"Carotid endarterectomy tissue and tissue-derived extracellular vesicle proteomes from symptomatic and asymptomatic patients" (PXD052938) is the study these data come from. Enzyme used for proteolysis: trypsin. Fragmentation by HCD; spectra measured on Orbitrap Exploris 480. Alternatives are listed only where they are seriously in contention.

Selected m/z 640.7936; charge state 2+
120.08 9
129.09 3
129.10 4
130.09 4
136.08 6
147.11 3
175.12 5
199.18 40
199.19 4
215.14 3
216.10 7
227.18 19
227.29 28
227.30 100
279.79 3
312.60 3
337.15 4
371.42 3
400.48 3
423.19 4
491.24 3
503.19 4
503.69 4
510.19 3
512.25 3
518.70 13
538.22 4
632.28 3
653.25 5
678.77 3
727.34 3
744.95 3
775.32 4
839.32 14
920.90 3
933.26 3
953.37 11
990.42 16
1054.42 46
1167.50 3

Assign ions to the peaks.
y8 = 1054.42, a2 = 199.18, b2 = 227.18, y8-CH4SO = 990.42, y6 = 839.32, y7 = 953.37, int. TN = 216.10, y5 = 653.25, y6-CH4SO = 775.32, y3 = 423.19, y1-NH3 = 130.09, y1-H2O = 129.10, y4 = 538.22, parent-NH3 2+ = 632.28, y1 = 147.11, int. IT = 215.14, y9 = 1167.50

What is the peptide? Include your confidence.
IITNWDDM[+15.9949]EK, 99%

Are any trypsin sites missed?
The peptide contains none.

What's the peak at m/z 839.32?
The peak at m/z 839.32 comes from y6, that is, the last 6 residues (WDDMEK), charge 1+.

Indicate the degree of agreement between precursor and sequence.
Error in ppm: -2.2 (calculated m/z 640.7950).

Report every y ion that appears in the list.
y1, y3, y4, y5, y6, y7, y8 and y9.